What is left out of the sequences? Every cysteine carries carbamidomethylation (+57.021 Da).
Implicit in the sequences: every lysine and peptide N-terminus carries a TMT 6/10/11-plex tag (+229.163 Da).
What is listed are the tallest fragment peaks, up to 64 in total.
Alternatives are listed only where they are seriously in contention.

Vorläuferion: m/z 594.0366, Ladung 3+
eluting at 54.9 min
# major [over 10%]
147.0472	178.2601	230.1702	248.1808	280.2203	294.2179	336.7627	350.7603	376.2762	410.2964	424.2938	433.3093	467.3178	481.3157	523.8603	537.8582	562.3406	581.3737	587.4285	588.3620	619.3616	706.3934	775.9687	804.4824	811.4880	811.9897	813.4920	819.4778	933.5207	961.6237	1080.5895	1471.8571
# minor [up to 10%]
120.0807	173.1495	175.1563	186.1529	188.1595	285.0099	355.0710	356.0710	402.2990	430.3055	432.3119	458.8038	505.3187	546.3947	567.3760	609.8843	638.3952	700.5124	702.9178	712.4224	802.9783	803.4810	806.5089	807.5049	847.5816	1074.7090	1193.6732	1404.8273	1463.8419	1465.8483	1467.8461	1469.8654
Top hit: KIFNLSGGEK, 99%
Modified residues: only the fixed ones
Precursor mass error: +0.9 ppm
Matched intensity: 58%
Bonds covered: 9 of 9
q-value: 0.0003
Measured neutral mass: 1779.088 Da
Labelled peaks:
- 376.2762: y1
- 505.3187: y2
- 562.3406: y3
- 619.3616: y4
- 706.3934: y5
- 819.4778: y6
- 933.5207: y7
- 1080.5895: y8
- 1193.6732: y9
- 587.4285: b1
- 294.2179: b1^2
- 700.5124: b2
- 350.7603: b2^2
- 847.5816: b3
- 424.2938: b3^2
- 961.6237: b4
- 481.3157: b4^2
- 1074.7090: b5
- 537.8582: b5^2
- 581.3737: b6^2
- 609.8843: b7^2
- 638.3952: b8^2
- 1404.8273: b9
- 702.9178: b9^2
- 588.3620: precursor-NH3^3
- 120.0807: immonium F
- 230.1702: cleaved tag

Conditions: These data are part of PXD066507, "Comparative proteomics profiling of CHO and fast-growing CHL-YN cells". Taxon: Cricetulus griseus. Sample details: tmt channels: CHO-K1-IgG cells, CHL-YN-IgG cells, lung tissue (triplicates); fraction: 23. Proteins were cut into peptides with trypsin. The mass spectrometer used was Orbitrap Fusion Lumos, with HCD as the fragmentation method.